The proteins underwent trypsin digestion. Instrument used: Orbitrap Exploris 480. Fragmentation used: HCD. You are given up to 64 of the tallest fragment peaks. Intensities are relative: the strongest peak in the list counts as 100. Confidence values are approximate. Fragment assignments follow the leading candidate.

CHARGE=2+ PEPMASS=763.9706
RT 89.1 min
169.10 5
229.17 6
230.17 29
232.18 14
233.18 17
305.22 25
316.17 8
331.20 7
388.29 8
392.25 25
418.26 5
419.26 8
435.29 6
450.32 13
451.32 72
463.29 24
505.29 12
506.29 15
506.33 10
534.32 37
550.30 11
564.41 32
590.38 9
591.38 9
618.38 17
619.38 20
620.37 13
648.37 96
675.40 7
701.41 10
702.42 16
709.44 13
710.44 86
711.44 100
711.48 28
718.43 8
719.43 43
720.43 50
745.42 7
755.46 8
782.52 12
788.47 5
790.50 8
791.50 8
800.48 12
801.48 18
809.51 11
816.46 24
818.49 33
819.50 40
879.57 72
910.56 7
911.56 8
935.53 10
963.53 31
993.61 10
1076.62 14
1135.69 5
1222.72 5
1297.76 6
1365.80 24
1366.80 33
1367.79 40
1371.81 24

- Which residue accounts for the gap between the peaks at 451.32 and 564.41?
  Peak-to-peak difference 113.09; matches leucine or isoleucine (L/I), residue mass 113.08.

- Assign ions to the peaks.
  y1 +K[+304.2071] (451.32), y2 +L (564.41), y3 +F (711.48), y4 +A (782.52), y5 +P (879.57), y6 +N (993.61), y8 +AA (1135.69), b1 +[+304.2071]-S (392.25), b2 +A (463.29), b3 +A (534.32), b4 +N (648.37), b5 +P (745.42), b6 +A (816.46), b7 +F (963.53), b8 +L (1076.62), a2 (435.29), a3 (506.33), a4 (620.37), a6 (788.47), a7 (935.53), prec-NH3(2+) (755.46), PAF internal (316.17), cleaved tag (305.22)

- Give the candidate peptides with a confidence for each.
  1) [+304.2071]-SAANPAFLK[+304.2071] - confident, 99%